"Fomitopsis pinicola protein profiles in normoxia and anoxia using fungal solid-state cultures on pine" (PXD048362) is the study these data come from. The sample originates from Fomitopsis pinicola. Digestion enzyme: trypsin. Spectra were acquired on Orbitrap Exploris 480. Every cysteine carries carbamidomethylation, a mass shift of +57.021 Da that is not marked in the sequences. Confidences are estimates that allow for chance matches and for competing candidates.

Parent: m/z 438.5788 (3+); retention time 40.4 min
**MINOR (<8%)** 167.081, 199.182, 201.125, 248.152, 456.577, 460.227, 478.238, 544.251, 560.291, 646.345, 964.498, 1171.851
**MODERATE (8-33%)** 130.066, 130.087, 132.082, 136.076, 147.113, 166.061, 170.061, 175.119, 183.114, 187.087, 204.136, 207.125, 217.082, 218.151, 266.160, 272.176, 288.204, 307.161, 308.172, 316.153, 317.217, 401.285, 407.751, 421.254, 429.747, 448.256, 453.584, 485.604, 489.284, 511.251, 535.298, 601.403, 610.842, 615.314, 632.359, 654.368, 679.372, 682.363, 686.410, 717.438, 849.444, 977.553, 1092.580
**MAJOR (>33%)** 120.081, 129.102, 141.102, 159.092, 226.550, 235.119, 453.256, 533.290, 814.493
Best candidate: VAHINFVSEVAK
Conf.: firm, 99%
Other contenders: n/a
Modifications: none
Molecular formula: C60H96N16O17
Intensity explained: 28%
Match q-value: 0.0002
Source protein: Alanine--tRNA ligase (ALA1, S8E422)
Residues whose order the peaks leave open: V1-H3, S8-E9
Ions assigned:
129.102 → y1-H2O
120.081 → immonium F
533.290 → y5
535.298 → b5
147.113 → y1
682.363 → b6
218.151 → y2
130.087 → y1-NH3
317.217 → y3
632.359 → y6
308.172 → b3
654.368 → a6
421.254 → b4
201.125 → y2-NH3